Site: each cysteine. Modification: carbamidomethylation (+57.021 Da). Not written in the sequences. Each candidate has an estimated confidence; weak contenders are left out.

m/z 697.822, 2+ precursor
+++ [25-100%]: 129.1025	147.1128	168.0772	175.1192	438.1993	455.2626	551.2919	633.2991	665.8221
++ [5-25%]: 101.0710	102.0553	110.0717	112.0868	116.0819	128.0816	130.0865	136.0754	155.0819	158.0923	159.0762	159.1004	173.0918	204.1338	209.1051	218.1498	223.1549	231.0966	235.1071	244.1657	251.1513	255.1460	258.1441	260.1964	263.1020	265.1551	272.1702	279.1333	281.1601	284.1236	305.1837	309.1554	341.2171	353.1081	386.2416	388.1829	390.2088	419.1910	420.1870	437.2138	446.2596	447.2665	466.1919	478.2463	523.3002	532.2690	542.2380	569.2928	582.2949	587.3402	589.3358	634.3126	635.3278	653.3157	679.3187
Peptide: ATEESESSSTPAAK 90%
Formula: C55H91N15O27
Monoisotopic mass: 1393.6209 Da
Explained intensity: 14%
Cleavages seen: 4 of 13
Taxon: Caenorhabditis elegans
Neutral mass: 1393.629 Da
Order not fixed by the main ion series: A1-T2, E3-T10, P11-A12
Assigned peaks: y1 147.1128, y1-H2O 129.1025, y2 218.1498, y1-NH3 130.0865, y4 386.2416, b2-H2O 155.0819, immonium E 102.0553, b2 173.0918, b3-H2O 284.1236

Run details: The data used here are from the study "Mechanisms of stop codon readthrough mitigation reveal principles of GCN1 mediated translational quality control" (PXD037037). The study covers Caenorhabditis elegans and Homo sapiens. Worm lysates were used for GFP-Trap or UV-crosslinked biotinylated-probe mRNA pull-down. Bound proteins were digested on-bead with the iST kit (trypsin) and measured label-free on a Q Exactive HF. The protease used was trypsin. Mass spectrometer Q Exactive HF, fragmentation HCD.